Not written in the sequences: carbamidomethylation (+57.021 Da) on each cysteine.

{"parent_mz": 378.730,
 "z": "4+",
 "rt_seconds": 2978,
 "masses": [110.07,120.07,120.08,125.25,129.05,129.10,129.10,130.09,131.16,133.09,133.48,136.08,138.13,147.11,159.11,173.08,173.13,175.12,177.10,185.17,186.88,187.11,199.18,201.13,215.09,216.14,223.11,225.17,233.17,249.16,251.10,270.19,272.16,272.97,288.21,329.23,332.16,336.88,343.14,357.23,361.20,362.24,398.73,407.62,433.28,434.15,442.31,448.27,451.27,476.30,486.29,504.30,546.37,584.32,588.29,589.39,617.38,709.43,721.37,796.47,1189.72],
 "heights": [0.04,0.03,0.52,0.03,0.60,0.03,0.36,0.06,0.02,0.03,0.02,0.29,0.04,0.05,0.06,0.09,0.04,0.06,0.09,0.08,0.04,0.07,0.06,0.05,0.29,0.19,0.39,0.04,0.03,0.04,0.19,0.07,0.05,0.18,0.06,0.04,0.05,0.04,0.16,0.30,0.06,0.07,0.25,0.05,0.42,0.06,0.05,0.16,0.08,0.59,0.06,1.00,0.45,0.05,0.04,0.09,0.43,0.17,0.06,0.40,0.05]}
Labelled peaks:
147.11,y1 +K
362.24,y3 +SK
433.28,y4 +A
546.37,y5 +I
709.43,y6 +Y
796.47,y7 +S
398.73,y7(2+)
448.27,y8(2+) +V
336.88,y9(3+) +L
270.19,b2 +RL
357.23,b3 +S
504.30,b4 +F
617.38,b5 +L
129.10,y1-H2O
130.09,y1-NH3
486.29,b4-H2O
329.23,a3
476.30,a4
589.39,a5
159.11,internal VS-CO
173.13,internal LS-CO
187.11,internal VS
201.13,internal LS
216.14,internal SK
223.11,internal SY-CO
251.10,internal SY
272.16,internal IAS
120.08,F immonium
136.08,Y immonium
Best hit: RLSFLVSYIASKK
Match probability: 0.90
Modified residues: none; Formula: C71H118N18O18; Calculated monoisotopic mass: 1510.8871 Da; Explained intensity: 72%; Bonds covered: 10 of 12; Protein's organism: Homo sapiens; Order not shown by the fragments: R1-L2, S11-K12

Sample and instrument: Organism(s): Homo sapiens. The sample was digested using trypsin. Fragmentation: HCD.